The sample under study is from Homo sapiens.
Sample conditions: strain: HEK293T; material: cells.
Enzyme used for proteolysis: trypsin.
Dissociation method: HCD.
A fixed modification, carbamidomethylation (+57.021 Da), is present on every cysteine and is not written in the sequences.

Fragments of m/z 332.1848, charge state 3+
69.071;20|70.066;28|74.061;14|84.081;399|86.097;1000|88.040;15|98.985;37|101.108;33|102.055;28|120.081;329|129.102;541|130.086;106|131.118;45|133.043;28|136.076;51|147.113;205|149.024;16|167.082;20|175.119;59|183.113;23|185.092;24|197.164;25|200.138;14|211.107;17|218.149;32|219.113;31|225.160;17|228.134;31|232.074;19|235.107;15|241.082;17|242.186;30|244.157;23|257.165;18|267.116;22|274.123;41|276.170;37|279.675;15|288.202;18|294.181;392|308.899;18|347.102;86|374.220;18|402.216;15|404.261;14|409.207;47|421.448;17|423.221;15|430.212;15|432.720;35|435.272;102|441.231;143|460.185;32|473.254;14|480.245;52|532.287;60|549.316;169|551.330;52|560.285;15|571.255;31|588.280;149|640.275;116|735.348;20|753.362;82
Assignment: LKLCADFK (99%)
Mods: only the fixed ones | Monoisotopic mass: 993.5317 Da | Mass error: +0.8 ppm | Intensity explained: 75% | Backbone bonds with an ion: 7 of 7 | Precursor neutral mass: 993.533 Da
What each peak is: 86.097 = immonium L/I, 129.102 = y1-H2O, 84.081 = immonium K-NH3, 294.181 = y2, 120.081 = immonium F, 147.113 = y1, 441.231 = y7++, 640.275 = y5, 130.086 = y1-NH3, 347.102 = internal-CAD, 753.362 = y6, 480.245 = y4, 409.207 = y3, 274.123 = internal-LC, 276.170 = y2-H2O, 432.720 = y7-NH3++, 101.108 = immonium K, 460.185 = internal-LCAD, 242.186 = b2, 133.043 = immonium C(cam), 735.348 = y6-H2O, 232.074 = internal-CA, 225.160 = b2-NH3, 88.040 = immonium D, 402.216 = internal-KLC, 473.254 = internal-KLCA, 74.061 = y1++